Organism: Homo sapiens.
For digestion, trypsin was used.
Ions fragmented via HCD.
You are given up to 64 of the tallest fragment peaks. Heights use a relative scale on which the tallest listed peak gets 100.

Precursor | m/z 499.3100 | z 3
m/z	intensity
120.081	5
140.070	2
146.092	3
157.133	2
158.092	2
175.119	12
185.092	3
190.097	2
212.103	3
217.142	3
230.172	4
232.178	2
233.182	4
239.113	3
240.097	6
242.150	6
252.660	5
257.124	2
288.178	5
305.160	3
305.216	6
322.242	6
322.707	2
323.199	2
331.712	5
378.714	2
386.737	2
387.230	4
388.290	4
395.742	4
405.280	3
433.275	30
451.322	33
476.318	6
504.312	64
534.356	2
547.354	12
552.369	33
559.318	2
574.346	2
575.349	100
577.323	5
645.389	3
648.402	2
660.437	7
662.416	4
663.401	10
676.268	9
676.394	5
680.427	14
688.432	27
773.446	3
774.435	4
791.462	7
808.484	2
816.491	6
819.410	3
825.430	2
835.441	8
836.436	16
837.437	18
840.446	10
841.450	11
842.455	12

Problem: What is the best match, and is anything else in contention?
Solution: (tmtpro)-QAALQQTK(tmtpro), 0.99

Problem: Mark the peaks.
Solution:
m/z 575.349: b3
m/z 504.312: b2
m/z 451.322: y1
m/z 552.369: y2
m/z 433.275: b1
m/z 688.432: b4
m/z 680.427: y3
m/z 547.354: a3
m/z 663.401: y3-NH3
m/z 791.462: y4-NH3
m/z 660.437: a4
m/z 816.491: b5
m/z 242.150: internal-LQ
m/z 476.318: a2
m/z 305.216: intact tag
m/z 331.712: y3-H2O++
m/z 662.416: y3-H2O
m/z 395.742: y4-H2O++
m/z 405.280: a1
m/z 257.124: internal-QQ
m/z 534.356: y2-H2O
m/z 808.484: y4